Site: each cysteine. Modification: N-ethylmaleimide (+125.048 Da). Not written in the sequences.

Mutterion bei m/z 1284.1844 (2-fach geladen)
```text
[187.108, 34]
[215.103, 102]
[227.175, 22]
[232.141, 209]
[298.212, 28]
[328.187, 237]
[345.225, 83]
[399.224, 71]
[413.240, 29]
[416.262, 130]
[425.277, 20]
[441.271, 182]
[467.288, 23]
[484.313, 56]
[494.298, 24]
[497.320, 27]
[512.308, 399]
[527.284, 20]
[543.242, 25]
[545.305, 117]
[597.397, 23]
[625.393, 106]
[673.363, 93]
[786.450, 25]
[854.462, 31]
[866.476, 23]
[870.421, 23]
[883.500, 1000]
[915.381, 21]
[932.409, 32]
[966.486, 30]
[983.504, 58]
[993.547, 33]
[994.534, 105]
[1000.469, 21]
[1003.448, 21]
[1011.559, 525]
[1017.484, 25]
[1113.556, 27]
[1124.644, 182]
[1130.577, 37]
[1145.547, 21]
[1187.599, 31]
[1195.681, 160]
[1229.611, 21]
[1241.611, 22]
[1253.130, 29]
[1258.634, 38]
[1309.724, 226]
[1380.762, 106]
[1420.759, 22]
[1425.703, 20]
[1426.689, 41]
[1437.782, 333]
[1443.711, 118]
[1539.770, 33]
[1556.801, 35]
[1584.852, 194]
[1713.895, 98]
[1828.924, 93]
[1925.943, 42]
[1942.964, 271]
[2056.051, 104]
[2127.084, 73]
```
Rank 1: DVLLAINDEFGANAIQPLQEALGR, probable
Modifications: none
Calculated mass: 2566.3391 Da
Mass error: +5.9 ppm
Order not fixed by the main ion series: D1-V2, G23-R24
Fragment ions:
```text
[187.108, 34] = a2
[215.103, 102] = b2
[227.175, 22] = internal-LL
[232.141, 209] = y2
[298.212, 28] = internal-LLA
[328.187, 237] = b3
[345.225, 83] = y3
[399.224, 71] = ?
[413.240, 29] = ?
[416.262, 130] = y4
[425.277, 20] = ?
[441.271, 182] = b4
[467.288, 23] = ?
[484.313, 56] = a5
[494.298, 24] = b5-H2O
[497.320, 27] = ?
[512.308, 399] = b5
[527.284, 20] = ?
[543.242, 25] = ?
[545.305, 117] = y5
[597.397, 23] = a6
[625.393, 106] = b6
[673.363, 93] = y6
[786.450, 25] = y7
[854.462, 31] = b8
[866.476, 23] = y8-NH3
[870.421, 23] = ?
[883.500, 1000] = y8
[915.381, 21] = ?
[932.409, 32] = ?
[966.486, 30] = b9-NH3
[983.504, 58] = b9
[993.547, 33] = y9-H2O
[994.534, 105] = y9-NH3
[1000.469, 21] = ?
[1003.448, 21] = ?
[1011.559, 525] = y9
[1017.484, 25] = ?
[1113.556, 27] = b10-NH3
[1124.644, 182] = y10
[1130.577, 37] = b10
[1145.547, 21] = ?
[1187.599, 31] = b11
[1195.681, 160] = y11
[1229.611, 21] = ?
[1241.611, 22] = b12-NH3
[1253.130, 29] = ?
[1258.634, 38] = b12
[1309.724, 226] = y12
[1380.762, 106] = y13
[1420.759, 22] = y14-NH3
[1425.703, 20] = b14-H2O
[1426.689, 41] = b14-NH3
[1437.782, 333] = y14
[1443.711, 118] = b14
[1539.770, 33] = b15-NH3
[1556.801, 35] = b15
[1584.852, 194] = y15
[1713.895, 98] = y16
[1828.924, 93] = y17
[1925.943, 42] = y18-NH3
[1942.964, 271] = y18
[2056.051, 104] = y19
[2127.084, 73] = y20
```

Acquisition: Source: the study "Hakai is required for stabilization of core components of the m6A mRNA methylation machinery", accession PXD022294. Derived from Drosophila melanogaster. Experimental condition: strain: S2R+; material: cells; genotype: control knockdown (lacZ dsRNA). For digestion, trypsin was used. Setup: Q Exactive Plus, HCD.